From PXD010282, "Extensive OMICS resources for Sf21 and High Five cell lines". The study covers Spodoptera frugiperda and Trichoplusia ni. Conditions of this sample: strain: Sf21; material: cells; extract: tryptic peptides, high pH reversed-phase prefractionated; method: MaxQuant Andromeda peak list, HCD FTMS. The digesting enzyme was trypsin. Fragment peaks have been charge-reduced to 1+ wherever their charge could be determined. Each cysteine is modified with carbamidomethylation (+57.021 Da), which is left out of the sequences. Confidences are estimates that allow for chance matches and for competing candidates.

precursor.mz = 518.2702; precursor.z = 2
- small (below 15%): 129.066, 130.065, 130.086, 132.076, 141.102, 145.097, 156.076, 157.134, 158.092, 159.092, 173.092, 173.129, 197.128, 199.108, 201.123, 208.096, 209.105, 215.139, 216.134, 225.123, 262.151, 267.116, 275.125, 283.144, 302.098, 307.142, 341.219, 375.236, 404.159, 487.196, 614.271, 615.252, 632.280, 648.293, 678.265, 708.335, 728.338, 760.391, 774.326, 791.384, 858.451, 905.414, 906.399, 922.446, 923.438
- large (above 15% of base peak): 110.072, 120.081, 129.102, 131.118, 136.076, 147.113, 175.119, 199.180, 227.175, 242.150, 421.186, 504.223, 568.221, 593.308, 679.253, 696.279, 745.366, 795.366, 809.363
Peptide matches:
#1 ILLQM(+15.99)NCK (99%)
Chemical formula: C43H78N12O13S2; Theoretical neutral mass: 1034.5253 Da; Share of listed intensity explained: 45%; Backbone bonds with an ion: 7 of 7; Residues whose order the peaks leave open: none
Fragment annotation: 129.102 y1-H2O | 130.086 y1-NH3 | 147.113 y1 | 199.180 a2 | 227.175 b2 | 307.142 y2 | 404.159 y3-NH3 | 421.186 y3 | 504.223 y4-CH4SO | 568.221 y4 | 632.280 y5-CH4SO | 679.253 y5-NH3 | 696.279 y5 | 745.366 y6-CH4SO | 809.363 y6 | 858.451 y7-CH4SO | 905.414 y7-NH3 | 922.446 y7